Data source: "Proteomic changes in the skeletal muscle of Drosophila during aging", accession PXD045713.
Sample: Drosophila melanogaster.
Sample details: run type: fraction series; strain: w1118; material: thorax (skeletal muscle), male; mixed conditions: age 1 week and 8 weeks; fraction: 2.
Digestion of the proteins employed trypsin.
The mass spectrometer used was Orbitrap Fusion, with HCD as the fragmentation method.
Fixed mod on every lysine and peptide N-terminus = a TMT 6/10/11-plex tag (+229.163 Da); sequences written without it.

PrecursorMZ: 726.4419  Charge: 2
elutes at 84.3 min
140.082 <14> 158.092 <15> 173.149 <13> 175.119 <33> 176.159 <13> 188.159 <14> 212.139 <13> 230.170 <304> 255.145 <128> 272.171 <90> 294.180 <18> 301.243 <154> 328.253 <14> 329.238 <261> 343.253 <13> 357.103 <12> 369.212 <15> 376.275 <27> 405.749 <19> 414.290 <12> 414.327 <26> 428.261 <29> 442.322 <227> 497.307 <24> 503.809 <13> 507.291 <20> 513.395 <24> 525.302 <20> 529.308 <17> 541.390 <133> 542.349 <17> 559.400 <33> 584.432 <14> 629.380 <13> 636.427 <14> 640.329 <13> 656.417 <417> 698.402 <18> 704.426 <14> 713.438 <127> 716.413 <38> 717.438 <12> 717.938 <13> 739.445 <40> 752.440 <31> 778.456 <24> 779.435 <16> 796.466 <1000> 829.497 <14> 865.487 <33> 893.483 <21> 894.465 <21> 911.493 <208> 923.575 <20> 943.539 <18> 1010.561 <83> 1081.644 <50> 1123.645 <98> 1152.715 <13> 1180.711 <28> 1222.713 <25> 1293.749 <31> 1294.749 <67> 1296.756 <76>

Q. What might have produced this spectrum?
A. {"VLVDGPLTGVPR": 0.99}

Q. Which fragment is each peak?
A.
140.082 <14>[?] 158.092 <15>[y1-NH3] 173.149 <13>[?] 175.119 <33>[y1] 176.159 <13>[?] 188.159 <14>[?] 212.139 <13>[?] 230.170 <304>[cleaved tag] 255.145 <128>[y2-NH3] 272.171 <90>[y2] 294.180 <18>[?] 301.243 <154>[a1] 328.253 <14>[?] 329.238 <261>[b1] 343.253 <13>[?] 357.103 <12>[?] 369.212 <15>[int(GPLT)] 376.275 <27>[?] 405.749 <19>[?] 414.290 <12>[?] 414.327 <26>[a2] 428.261 <29>[y4] 442.322 <227>[b2] 497.307 <24>[?] 503.809 <13>[?] 507.291 <20>[?] 513.395 <24>[a3] 525.302 <20>[?] 529.308 <17>[y5] 541.390 <133>[b3] 542.349 <17>[?] 559.400 <33>[?] 584.432 <14>[?] 629.380 <13>[?] 636.427 <14>[?] 640.329 <13>[?] 656.417 <417>[b4] 698.402 <18>[?] 704.426 <14>[?] 713.438 <127>[b5] 716.413 <38>[?] 717.438 <12>[p-H2O^2] 717.938 <13>[p-H2O^2+i] 739.445 <40>[y7] 752.440 <31>[?] 778.456 <24>[y8-H2O] 779.435 <16>[y8-NH3] 796.466 <1000>[y8] 829.497 <14>[?] 865.487 <33>[?] 893.483 <21>[y9-H2O] 894.465 <21>[y9-NH3] 911.493 <208>[y9] 923.575 <20>[b7] 943.539 <18>[?] 1010.561 <83>[y10] 1081.644 <50>[b9] 1123.645 <98>[y11] 1152.715 <13>[a10] 1180.711 <28>[b10] 1222.713 <25>[?] 1293.749 <31>[?] 1294.749 <67>[?] 1296.756 <76>[?]

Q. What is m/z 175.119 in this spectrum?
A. mz=175.119; ion=y1; description=the last residue (R), charge 1+